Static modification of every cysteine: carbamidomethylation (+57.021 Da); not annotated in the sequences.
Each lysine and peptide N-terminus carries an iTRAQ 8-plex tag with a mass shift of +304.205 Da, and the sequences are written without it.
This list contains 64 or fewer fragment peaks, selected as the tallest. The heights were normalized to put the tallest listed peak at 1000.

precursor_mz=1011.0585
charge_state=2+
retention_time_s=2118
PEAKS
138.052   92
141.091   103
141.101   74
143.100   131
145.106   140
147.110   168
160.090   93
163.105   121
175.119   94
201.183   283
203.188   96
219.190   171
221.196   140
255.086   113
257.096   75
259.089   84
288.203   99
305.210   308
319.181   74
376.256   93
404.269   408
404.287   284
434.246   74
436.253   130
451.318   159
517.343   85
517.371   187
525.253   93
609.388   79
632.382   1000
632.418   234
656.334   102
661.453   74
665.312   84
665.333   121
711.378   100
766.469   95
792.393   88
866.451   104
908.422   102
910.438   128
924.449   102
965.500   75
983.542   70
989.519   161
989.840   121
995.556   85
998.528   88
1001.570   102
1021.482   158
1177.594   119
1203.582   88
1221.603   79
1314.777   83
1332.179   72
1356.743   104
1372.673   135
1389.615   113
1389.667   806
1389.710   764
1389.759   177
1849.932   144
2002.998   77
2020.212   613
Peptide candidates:
1. VIDPASILQDTSASGSR	99%
PTMs: only the fixed ones | Chemical formula: C78[13C]7H145N24[15N]O31 | Precursor error: +13.9 ppm | Explained intensity: 32% | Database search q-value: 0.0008 | Measured neutral mass: 2020.102 Da
Peak annotations: 175.119: y1 | 665.312: y7 | 908.422: y9 | 1021.482: y10 | 1221.603: y12 | 1389.710: y14 | 404.287: b1 | 517.371: b2 | 632.382: b3 | 1356.743: b10 | 1203.582: y12-H2O | 1372.673: y14-NH3 | 305.210: whole tag

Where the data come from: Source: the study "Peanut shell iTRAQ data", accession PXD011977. Species sampled: Arachis hypogaea. Recorded for this sample: run type: fraction series; material: shell; extract: high-pH reversed-phase peptide fraction; itraq channels: mixed treatment conditions. Proteins were proteolysed with trypsin. Data acquired on TripleTOF 5600.